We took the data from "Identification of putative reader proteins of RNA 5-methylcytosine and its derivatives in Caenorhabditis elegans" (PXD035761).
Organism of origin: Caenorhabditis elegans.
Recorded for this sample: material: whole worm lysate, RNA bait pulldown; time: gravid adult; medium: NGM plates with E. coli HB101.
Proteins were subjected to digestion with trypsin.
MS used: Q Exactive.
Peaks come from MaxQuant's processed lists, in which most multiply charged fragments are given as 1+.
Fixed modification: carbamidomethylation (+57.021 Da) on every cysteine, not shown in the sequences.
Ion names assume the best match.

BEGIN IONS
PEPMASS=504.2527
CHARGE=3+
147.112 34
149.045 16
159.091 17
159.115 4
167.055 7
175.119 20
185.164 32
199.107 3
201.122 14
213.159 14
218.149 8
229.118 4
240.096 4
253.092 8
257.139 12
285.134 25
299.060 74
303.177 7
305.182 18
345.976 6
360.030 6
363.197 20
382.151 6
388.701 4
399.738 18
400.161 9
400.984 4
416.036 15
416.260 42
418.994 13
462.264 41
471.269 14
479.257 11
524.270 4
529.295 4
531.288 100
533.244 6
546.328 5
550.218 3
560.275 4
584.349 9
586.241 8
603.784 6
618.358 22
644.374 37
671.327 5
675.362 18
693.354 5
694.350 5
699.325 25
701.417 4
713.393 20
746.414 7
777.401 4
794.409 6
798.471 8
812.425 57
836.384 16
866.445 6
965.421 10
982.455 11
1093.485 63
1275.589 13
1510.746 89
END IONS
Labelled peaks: {"147.112": "y1", "159.091": "W immonium", "201.122": "y2-NH3", "218.149": "y2", "257.139": "a2", "285.134": "b2", "305.182": "y3", "382.151": "b3-H2O", "400.161": "b3", "529.295": "y5-NH3", "546.328": "y5", "586.241": "b4", "603.784": "b9²⁺", "671.327": "a5", "675.362": "y6", "699.325": "b5", "794.409": "y7-H2O", "812.425": "y7", "836.384": "b6", "965.421": "b7", "1093.485": "b8", "1275.589": "b10-H2O", "1510.746": "precursor"}
Interpretation: HFDWLHEQLSAK
Conf.: confident
Elemental formula: C70H99N19O19
Calculated monoisotopic mass: 1509.7365 Da
Error: -0.1 ppm
Bond coverage: 10 of 11
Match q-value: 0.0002
Species: Caenorhabditis elegans
Neutral mass: 1509.736 Da
Order taken from the database: H1-F2